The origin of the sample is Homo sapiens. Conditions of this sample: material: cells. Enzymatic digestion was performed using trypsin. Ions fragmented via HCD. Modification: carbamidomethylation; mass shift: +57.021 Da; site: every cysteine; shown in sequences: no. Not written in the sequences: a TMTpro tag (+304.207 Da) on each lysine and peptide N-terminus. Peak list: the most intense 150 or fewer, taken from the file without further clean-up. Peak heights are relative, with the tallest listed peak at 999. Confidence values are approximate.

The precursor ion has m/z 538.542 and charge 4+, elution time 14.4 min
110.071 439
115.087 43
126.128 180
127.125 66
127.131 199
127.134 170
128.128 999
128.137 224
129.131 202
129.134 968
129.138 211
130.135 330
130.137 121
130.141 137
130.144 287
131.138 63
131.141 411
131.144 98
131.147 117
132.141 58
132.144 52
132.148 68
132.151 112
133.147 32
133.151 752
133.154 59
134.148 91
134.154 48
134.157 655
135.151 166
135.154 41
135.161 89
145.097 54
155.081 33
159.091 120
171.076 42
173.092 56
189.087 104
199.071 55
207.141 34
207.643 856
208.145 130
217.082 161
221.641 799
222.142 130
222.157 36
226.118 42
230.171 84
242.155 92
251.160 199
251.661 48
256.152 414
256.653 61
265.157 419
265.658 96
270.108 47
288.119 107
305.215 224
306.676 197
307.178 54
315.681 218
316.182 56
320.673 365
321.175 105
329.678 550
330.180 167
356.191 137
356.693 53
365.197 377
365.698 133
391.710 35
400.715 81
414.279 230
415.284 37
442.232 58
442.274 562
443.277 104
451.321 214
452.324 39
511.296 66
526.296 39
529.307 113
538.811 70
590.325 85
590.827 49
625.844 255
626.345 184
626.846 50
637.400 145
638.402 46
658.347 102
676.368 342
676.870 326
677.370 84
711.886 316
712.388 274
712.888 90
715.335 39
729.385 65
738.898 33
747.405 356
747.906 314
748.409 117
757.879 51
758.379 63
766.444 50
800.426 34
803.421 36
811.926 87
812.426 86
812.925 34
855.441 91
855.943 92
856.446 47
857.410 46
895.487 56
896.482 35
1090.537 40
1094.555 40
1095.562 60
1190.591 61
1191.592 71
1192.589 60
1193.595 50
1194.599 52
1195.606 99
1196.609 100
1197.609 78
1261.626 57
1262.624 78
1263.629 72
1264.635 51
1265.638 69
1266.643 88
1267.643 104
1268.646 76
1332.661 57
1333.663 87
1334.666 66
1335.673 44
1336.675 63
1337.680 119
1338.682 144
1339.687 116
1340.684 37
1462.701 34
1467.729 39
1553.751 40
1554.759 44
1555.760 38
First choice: HSEAATAQREEWK - 0.99
Molecular formula: C81[13C]14H149N23[15N]4O29 | Cleavages seen: 12 of 12 | From protein: Heterogeneous nuclear ribonucleoprotein D0 (HNRNPD, Q14103)
Peak labels:
110.071: immonium H
126.128: tag reporter
127.125: tag reporter
127.131: tag reporter
127.134: tag reporter
128.128: tag reporter
128.137: tag reporter
129.131: tag reporter
129.134: tag reporter
129.138: tag reporter
130.135: tag reporter
130.137: tag reporter
130.141: tag reporter
130.144: tag reporter
131.138: tag reporter
131.141: tag reporter
131.144: tag reporter
131.147: tag reporter
132.141: tag reporter
132.144: tag reporter
132.148: tag reporter
132.151: tag reporter
133.147: tag reporter
133.151: tag reporter
133.154: tag reporter
134.148: tag reporter
134.154: tag reporter
134.157: tag reporter
135.151: tag reporter
135.154: tag reporter
135.161: tag reporter
145.097: AT-CO internal
155.081: AT-H2O internal
159.091: immonium W
173.092: AT internal
189.087: SE-CO internal
199.071: SE-H2O internal
217.082: SE internal
221.641: b1++
222.142: b1++ M+1
256.152: b2-H2O++
256.653: b2-H2O++ M+1
265.157: b2++
265.658: b2++ M+1
270.108: SEA-H2O internal
288.119: SEA internal
305.215: cleaved tag
320.673: b3-H2O++
321.175: b3-H2O++ M+1
329.678: b3++
330.180: b3++ M+1
356.191: b4-H2O++
356.693: b4-H2O++ M+1
365.197: b4++
365.698: b4++ M+1
391.710: b5-H2O++
400.715: b5++
414.279: a1
415.284: a1 M+1
442.232: b6-H2O++
442.274: b1
443.277: b1 M+1
451.321: y1
452.324: y1 M+1
511.296: b2-H2O
526.296: y5++
529.307: b2
590.325: y6++
590.827: y6++ M+1
625.844: y7++
626.345: y7++ M+1
626.846: y7++ M+2
637.400: y2
638.402: y2 M+1
658.347: b3
676.368: y8++
676.870: y8++ M+1
677.370: y8++ M+2
711.886: y9++
712.388: y9++ M+1
712.888: y9++ M+2
729.385: b4
738.898: y10-NH3++
747.405: y10++
747.906: y10++ M+1
748.409: y10++ M+2
757.879: b11++
758.379: b11++ M+1
766.444: y3
800.426: b5
803.421: y11-NH3++
811.926: y11++
812.426: y11++ M+1
812.925: y11++ M+2
855.441: y12++
855.943: y12++ M+1
856.446: y12++ M+2
895.487: y4